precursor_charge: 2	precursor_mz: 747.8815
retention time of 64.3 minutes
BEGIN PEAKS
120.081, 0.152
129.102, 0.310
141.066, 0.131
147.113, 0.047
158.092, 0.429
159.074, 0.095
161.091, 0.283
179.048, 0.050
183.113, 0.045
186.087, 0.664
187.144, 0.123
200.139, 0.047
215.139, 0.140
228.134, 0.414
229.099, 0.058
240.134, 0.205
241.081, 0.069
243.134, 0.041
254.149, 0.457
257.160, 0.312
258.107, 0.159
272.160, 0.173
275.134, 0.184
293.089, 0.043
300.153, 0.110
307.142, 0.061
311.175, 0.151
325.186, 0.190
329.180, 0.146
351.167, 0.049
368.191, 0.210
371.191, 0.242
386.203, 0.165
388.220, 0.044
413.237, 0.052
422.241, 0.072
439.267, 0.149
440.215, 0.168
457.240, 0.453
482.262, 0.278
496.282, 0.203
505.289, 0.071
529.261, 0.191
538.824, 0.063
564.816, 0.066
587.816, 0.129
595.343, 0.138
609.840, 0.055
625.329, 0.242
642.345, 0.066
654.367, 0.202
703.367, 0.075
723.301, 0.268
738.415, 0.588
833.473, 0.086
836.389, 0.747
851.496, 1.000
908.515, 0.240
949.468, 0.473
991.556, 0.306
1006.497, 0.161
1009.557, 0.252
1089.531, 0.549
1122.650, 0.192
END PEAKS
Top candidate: KQS(+79.97)LGELIGTLNAA [99%]
Modified residues: phosphorylation on S3 | Formula: C61H108N17O24P | Monoisotopic mass: 1493.7491 Da | Precursor error: -0.4 ppm | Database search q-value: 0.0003 | Organism: Homo sapiens | Neutral mass: 1493.748 Da | Cleavage: one end was not made by the enzyme | Order not fixed by the main ion series: K1-Q2, S3-E6
Ions assigned:
  851.496 b8-H3PO4
  836.389 b7
  186.087 int. NA
  738.415 b7-H3PO4
  1089.531 b10-H2O
  949.468 b8
  254.149 int. IGT-H2O
  158.092 int. NA-CO
  228.134 int. LN
  257.160 b2
  161.091 y2
  723.301 b6
  1009.557 b10-H3PO4
  371.191 y4-NH3
  625.329 b6-H3PO4
  908.515 b9-H3PO4
  240.134 b2-NH3
  496.282 b5-H3PO4
  654.367 b13-H3PO4++
  1122.650 b11-H3PO4
  529.261 y6-NH3
  275.134 y3
  272.160 int. IGT
  386.203 int. GTLN
  1006.497 b9
  258.107 y3-NH3
  439.267 b4-H3PO4
  329.180 int. TLN
  215.139 int. TL
  187.144 int. TL-CO
  300.153 int. LGE
  703.367 b13++
  505.289 b10-H3PO4++
  642.345 y7-NH3
  413.237 int. LGEL
  200.139 int. LN-CO
  388.220 y4
  243.134 int. EL

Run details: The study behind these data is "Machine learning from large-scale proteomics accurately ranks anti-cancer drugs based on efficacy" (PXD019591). The sample was obtained from Homo sapiens. The proteins had been digested by trypsin. Mass spectrometer: Q Exactive Plus.